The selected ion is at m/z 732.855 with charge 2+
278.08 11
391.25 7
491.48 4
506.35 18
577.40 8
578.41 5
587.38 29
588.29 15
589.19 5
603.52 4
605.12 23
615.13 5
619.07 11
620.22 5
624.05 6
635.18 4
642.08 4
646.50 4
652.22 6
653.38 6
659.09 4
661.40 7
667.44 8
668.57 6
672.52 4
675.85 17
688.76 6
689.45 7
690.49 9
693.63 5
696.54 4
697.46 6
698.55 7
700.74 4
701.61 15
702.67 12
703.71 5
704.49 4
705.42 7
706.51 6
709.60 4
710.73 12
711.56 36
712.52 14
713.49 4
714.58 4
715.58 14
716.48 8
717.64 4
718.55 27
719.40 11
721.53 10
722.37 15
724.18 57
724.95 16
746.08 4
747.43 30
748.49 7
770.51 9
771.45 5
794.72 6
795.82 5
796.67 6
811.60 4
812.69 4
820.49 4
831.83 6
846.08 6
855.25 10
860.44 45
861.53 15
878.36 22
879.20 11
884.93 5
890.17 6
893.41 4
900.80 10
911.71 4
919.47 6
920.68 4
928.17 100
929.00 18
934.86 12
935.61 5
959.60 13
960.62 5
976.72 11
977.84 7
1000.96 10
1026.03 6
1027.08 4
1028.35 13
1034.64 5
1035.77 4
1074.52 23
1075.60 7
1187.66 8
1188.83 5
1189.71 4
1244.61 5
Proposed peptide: (+57.02)-YGLDVLC(+57.02)PVDEK
Probability: 80%
Observed mass: 1463.695 Da
Matched peaks:
587.38: y(5)
747.43: y(6) +C(+57.02)
860.44: y(7) +L
959.60: y(8) +V
1187.66: y(10) +LD
1244.61: y(11) +G
278.08: b(2) +(+57.02)-YG
506.35: b(4) +LD
605.12: b(5) +V
718.55: b(6) +L
878.36: b(7) +C(+57.02)
577.40: a(5)
1074.52: y(9) or b(9)
724.18: parent-H2O^2
588.29: y(5) 13C
719.40: b(6) 13C
748.49: y(6) 13C
861.53: y(7) 13C
879.20: b(7) 13C
960.62: y(8) 13C
1188.83: y(10) 13C

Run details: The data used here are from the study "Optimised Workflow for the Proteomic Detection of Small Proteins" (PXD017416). The sample is from Bacillus subtilis subsp. subtilis str. 168. Recorded for this sample: strain: 168 trp+; material: cells; extract: Lys-C digest; method: LTQ Orbitrap Elite, CID. MS2 fragmentation method: CID. The fragment scans are low resolution (about ±0.5 m/z).